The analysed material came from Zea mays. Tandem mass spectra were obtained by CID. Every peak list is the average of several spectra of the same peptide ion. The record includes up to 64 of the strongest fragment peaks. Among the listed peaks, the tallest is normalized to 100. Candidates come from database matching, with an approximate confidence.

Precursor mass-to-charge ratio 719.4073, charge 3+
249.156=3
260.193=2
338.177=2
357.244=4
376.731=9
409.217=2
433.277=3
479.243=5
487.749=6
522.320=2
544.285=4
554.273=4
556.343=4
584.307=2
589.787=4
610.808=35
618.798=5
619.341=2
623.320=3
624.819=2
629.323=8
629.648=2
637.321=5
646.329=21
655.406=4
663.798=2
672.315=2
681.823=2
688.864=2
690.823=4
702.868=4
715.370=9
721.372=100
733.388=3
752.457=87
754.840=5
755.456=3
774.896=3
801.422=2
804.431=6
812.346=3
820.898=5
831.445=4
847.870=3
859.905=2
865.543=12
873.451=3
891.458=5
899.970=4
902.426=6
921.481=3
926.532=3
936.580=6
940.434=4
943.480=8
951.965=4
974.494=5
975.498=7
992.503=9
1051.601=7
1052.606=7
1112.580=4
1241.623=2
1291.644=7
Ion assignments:
m/z 260.19: y2
m/z 357.24: y3
m/z 556.34: y5
m/z 655.41: y6
m/z 752.46: y7
m/z 376.73: y7++
m/z 865.54: y8
m/z 433.28: y8++
m/z 936.58: y9
m/z 1051.60: y10
m/z 409.22: b4
m/z 619.34: b6
m/z 733.39: b7
m/z 804.43: b8
m/z 891.46: b9
m/z 992.50: b10
m/z 610.81: b12++
m/z 1291.64: b13
m/z 646.33: b13++
m/z 702.87: b14++
m/z 715.37: b7-H2O
m/z 873.45: b9-H2O
m/z 974.49: b10-H2O
m/z 487.75: b10-H2O++
m/z 544.29: b11-H2O++
m/z 637.32: b13-H2O++
m/z 975.50: b10-H2O isotope
m/z 1052.61: y10 isotope
Candidate peptides:
- IASHPLNASTLDALPVQAPLK 99%
Monoisotopic mass: 2155.2001 Da
Intensity explained: 56%
Backbone bonds with an ion: 14 of 20